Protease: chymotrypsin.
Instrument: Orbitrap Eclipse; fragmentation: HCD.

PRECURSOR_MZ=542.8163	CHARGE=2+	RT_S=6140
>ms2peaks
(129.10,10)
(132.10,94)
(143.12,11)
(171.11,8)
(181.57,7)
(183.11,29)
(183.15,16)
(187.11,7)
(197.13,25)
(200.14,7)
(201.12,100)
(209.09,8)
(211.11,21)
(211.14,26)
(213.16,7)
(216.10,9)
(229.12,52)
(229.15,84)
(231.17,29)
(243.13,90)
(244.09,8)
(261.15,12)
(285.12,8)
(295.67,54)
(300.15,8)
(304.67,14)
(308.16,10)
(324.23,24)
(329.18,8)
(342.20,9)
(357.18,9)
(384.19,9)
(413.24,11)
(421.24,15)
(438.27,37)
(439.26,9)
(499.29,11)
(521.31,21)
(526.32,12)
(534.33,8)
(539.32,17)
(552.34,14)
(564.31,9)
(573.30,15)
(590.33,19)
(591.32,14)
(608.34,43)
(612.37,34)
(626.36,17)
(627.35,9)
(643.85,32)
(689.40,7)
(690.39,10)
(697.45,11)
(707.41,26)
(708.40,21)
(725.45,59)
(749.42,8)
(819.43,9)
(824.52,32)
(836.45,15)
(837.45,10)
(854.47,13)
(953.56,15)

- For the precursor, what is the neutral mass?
  The expression (m/z − 1.00728) × 2 evaluates to 1083.618 Da.

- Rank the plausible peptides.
  EVPLLNTSVL
ID confidence: 99%
Other candidates: none in contention

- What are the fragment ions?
  y1 132.10, a2 201.12, b2-H2O 211.11, y2-H2O 213.16, b2 229.12, y2 231.17, b3-H2O 308.16, int(PLL) 324.23, int(LNT) 329.18, b4-H2O 421.24, int(PLLN) 438.27, b5-H2O 534.33, int(PLLNT) 539.32, b5 552.34, b7-H2O 749.42, b8-H2O 836.45

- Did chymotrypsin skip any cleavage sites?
  Cleavage did not occur after L4 and L5; the total is 2.

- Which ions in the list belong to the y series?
  y1 and y2.

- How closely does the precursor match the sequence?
  Expected m/z 542.8161; deviation +0.4 ppm.